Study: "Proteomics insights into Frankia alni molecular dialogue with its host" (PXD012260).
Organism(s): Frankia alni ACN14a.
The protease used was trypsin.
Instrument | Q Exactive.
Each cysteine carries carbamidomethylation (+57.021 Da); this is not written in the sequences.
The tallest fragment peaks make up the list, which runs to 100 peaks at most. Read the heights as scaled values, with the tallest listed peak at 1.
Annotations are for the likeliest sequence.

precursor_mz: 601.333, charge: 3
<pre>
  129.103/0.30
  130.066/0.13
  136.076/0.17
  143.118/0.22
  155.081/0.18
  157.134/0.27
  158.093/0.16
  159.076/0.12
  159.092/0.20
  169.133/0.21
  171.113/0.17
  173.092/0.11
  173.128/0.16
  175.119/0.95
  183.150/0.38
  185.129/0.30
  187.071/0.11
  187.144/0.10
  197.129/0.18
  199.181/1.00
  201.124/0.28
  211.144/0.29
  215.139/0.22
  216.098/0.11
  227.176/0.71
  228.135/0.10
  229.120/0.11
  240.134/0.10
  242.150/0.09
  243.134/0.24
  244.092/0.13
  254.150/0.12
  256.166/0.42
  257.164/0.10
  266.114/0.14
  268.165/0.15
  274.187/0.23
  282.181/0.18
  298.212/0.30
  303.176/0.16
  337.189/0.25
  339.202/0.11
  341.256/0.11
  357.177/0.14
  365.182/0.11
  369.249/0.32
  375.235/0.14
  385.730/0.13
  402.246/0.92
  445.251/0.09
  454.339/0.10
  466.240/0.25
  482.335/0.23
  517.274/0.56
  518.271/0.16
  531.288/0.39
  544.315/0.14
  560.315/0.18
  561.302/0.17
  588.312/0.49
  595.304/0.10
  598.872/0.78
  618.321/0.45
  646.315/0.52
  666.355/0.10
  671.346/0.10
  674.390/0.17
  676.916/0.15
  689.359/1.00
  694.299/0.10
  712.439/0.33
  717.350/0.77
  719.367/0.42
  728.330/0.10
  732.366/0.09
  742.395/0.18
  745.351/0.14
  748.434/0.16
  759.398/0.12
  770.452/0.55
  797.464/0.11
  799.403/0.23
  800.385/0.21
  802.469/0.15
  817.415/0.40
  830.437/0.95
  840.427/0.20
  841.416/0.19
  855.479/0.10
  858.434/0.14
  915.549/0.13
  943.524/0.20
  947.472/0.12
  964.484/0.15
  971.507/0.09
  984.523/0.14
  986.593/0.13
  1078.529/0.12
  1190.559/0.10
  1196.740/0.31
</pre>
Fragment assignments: 175.119 y1 +R, 274.187 y2 +V, 402.246 y4 +GA, 517.274 y5 +D, 588.312 y6 +A, 689.359 y7 +T, 817.415 y8 +Q, 964.484 y9 +F, 1078.529 y10 +N, 227.176 b2 +LL, 298.212 b3 +A, 369.249 b4 +A, 482.335 b5 +L, 158.093 y1-NH3, 257.164 y2-NH3, 671.346 y7-H2O, 799.403 y8-H2O, 800.385 y8-NH3, 199.181 a2, 341.256 a4, 454.339 a5, 228.135 int GAV, 244.092 int ADG, 256.166 int LAA, 357.177 int LEN
Candidate sequences:
1) LLAALLENFQTADGAVR [very high]
Modifications: none | Bond coverage: 13 of 16 | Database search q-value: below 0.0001 | Source protein: Serine--tRNA ligase (serS, Q0RNT4) | Position in protein: 401-417 | Species: Frankia alni